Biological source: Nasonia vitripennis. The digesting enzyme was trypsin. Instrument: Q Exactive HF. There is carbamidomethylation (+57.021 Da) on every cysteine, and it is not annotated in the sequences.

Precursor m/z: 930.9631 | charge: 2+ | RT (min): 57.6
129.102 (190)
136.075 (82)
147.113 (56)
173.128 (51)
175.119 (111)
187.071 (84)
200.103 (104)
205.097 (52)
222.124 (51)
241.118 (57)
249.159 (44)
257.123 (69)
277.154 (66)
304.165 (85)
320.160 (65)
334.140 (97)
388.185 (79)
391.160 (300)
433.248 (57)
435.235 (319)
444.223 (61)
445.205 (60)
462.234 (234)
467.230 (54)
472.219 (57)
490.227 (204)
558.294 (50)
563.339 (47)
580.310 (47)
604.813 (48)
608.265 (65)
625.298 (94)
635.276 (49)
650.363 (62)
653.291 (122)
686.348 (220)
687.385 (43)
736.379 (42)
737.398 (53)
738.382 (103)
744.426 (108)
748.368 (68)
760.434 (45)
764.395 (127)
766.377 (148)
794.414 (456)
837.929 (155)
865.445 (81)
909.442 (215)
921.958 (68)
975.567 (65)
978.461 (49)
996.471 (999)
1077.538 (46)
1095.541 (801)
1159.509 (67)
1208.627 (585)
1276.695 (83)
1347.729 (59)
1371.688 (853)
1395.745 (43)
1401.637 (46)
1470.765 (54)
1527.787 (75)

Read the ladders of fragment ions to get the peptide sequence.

Converting the precursor at m/z 930.9631 (2+) to neutral mass gives 1859.912 Da.

y series | from C-terminus | start H2O + H+ (19.018):
y1 175.119: +156.101 = R
y3 435.235: +260.116 = a mass that would fit L/I + M(+15.99), or P + Y
y5 650.363: +215.128 = a mass that would fit K + S
y6 737.398: +87.035 = S
y7 794.414: +57.016 = G
y8 909.442: +115.028 = D
y9 996.471: +87.029 = S
y10 1095.541: +99.070 = V
y11 1208.627: +113.086 = L/I
y12 1371.688: +163.061 = Y
y13 1470.765: +99.077 = V
y14 1527.787: +57.022 = G
From the last y ion up to MH+: 333.13 = a mass that would fit F + W, or M(+15.99) + W

Starting from a proton (1.007), the b series reads from the N-terminus:
b(n) 187.071: +186.064 = a mass that would fit W, or A + D, or E + G
b(n) 334.140: +147.069 = F
b(n) 391.160: +57.020 = G
b(n) 490.227: +99.067 = V
b(n) 653.291: +163.064 = Y
b(n) 766.377: +113.086 = L/I
b(n) 865.445: +99.068 = V

Sequence with mass gaps: {186.064}FGVYLVSDGS{215.128}{260.116}R. Each L may be isoleucine.

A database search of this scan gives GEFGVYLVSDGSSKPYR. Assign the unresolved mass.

- GE: calculated 186.064, observed 186.064
- SK: calculated 215.127, observed 215.128
- PY: calculated 260.116, observed 260.116
The peptide's calculated mass is 1859.905 Da.

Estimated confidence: near certain, 99%
Fragment assignments: 996.471 [y9], 1371.688 [y12], 1095.541 [y10], 1208.627 [y11], 794.414 [y7], 435.235 [y3], 391.160 [b4], 462.234 [a5], 686.348 [y12^2+], 909.442 [y8], 490.227 [b5], 837.929 [y15^2+], 766.377 [b7], 764.395 [y14^2+], 653.291 [b6], 175.119 [y1], 738.382 [a7], 334.140 [b3], 625.298 [a6], 304.165 [internal FGV], 187.071 [b2], 136.075 [Imm-Y], 865.445 [b8], 1527.787 [y14], 748.368 [b7-H2O], 921.958 [prec-H2O^2+], 277.154 [internal YL], 320.160 [internal GVY], 650.363 [y5], 472.219 [b5-H2O], 467.230 [internal FGVY], 1470.765 [y13], 737.398 [y6], 205.097 [internal FG], 978.461 [y9-H2O], 635.276 [b6-H2O], 604.813 [y11^2+], 1077.538 [y10-H2O], 249.159 [internal YL-CO]
Probable co-eluting peptide: AQGQGAAGTFNIGPSSGIVK (2+, m/z 930.48): 147.113 [y1], 200.103 [b2], 257.123 [b3], 744.426 [y8], 1276.695 [y13], 1347.729 [y14]